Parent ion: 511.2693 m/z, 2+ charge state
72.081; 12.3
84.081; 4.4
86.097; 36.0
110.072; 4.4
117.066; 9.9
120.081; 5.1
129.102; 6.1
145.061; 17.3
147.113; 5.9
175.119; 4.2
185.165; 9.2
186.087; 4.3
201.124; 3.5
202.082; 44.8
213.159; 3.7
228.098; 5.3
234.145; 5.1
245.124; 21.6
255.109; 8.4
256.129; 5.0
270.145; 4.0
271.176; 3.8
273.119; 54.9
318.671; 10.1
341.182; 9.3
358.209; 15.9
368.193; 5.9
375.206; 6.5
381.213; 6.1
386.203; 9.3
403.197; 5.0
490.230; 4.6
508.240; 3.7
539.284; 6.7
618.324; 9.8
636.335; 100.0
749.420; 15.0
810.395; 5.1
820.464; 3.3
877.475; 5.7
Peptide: SGQIDRFAK [low]
Annotation: 636.34: y5, 273.12: b3, 86.10: imm L/I, 245.12: a3, 145.06: b2, 358.21: a4, 749.42: y6, 318.67: y5^2+, 117.07: a2, 618.32: y5-H2O, 386.20: b4, 255.11: b3-H2O, 129.10: y1-H2O, 147.11: y1, 368.19: b4-H2O, 877.48: y7, 120.08: imm F, 84.08: imm K-NH3, 186.09: internal GQ, 201.12: y2-NH3

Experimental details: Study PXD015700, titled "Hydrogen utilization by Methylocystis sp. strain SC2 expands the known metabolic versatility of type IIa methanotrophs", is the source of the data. Organism: Methylocystis hydrogenophila. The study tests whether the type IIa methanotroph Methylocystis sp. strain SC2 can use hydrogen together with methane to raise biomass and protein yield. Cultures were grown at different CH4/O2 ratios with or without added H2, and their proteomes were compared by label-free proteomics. Cleavage enzyme: trypsin. For these measurements the instrument was Q Exactive.